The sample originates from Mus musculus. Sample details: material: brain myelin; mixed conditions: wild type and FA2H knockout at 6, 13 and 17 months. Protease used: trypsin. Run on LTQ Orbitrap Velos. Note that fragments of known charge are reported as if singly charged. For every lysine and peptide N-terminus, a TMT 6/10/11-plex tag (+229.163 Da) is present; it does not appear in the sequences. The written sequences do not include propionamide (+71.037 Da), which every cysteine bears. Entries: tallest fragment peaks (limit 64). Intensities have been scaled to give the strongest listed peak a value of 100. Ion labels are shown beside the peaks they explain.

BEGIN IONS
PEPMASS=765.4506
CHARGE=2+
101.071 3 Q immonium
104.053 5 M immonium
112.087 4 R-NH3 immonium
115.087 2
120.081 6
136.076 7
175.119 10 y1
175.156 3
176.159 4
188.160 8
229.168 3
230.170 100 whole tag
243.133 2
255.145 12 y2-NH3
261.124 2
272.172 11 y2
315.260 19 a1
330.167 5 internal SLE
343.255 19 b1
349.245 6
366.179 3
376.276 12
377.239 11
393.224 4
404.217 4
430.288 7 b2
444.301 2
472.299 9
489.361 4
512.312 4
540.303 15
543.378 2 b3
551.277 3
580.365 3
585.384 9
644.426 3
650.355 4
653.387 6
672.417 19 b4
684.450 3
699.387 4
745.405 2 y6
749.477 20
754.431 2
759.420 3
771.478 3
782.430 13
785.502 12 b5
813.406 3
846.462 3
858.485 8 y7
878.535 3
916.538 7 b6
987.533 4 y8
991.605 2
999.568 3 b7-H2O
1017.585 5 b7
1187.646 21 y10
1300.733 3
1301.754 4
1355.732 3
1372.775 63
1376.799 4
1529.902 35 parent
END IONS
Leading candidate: ISLEIMTLQPR, very high, 99%
PTMs: only the fixed ones | Chemical formula: C65[13C]4H121N16[15N]O19S | Bonds covered: 9 of 10 | Protein match: Flotillin-2 (Flot2, Q60634) | Protein positions: 45-55